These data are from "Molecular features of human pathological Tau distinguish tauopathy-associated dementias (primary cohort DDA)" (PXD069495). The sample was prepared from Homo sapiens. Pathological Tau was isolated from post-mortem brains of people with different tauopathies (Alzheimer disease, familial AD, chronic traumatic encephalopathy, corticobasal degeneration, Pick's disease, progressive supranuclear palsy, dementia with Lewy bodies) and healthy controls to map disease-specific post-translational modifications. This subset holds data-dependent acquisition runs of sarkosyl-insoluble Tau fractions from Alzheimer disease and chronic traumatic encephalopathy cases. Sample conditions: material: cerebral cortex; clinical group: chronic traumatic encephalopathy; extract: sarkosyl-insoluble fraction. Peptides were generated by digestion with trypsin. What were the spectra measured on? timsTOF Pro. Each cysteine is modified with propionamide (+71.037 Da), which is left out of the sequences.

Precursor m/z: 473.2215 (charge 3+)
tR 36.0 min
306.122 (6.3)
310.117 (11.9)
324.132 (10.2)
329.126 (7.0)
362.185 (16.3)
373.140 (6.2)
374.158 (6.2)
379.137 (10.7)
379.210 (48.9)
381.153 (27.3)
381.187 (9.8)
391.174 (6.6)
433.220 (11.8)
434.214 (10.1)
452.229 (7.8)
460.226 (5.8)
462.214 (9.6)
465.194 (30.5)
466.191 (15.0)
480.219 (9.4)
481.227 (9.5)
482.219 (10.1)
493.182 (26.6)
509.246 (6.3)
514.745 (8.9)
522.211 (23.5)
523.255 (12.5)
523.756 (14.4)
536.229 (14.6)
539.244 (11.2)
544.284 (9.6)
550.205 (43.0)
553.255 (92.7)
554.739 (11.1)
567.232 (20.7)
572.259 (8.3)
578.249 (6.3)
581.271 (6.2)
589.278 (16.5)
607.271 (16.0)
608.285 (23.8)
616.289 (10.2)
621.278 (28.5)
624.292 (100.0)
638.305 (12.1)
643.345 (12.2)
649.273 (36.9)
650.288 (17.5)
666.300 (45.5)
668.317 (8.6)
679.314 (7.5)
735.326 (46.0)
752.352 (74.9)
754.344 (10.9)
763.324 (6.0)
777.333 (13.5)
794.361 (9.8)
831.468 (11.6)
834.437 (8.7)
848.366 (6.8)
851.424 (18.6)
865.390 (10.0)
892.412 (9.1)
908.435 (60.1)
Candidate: WADHGVQACFGR (prob. 99%)
Modifications: only the fixed ones
Molecular formula: C62H88N20O17S
Monoisotopic mass: 1416.6357 Da
Precursor error: +4.9 ppm
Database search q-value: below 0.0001
Protein: Guanine nucleotide-binding protein G(i) subunit alpha-2 (GNAI2, P04899)
Organism: Homo sapiens
Cleavage: one end was not made by the enzyme
Order not shown by the fragments: A2-D3, F10-R12
Identified fragments:
310.117	DHG internal
324.132	ADH internal
362.185	y3-17
379.210	y3
381.153	ADHG internal
514.745	y9-17^2
523.255	y9^2
523.756	y9^2 13C
536.229	y4-17
553.255	y4
567.232	b5
572.259	y10-17^2
607.271	y5-17
616.289	y11^2
624.292	y5
638.305	a6
666.300	b6
735.326	y6-17
752.352	y6
777.333	b7-17
794.361	b7
848.366	b8-17
851.424	y7
865.390	b8
908.435	y8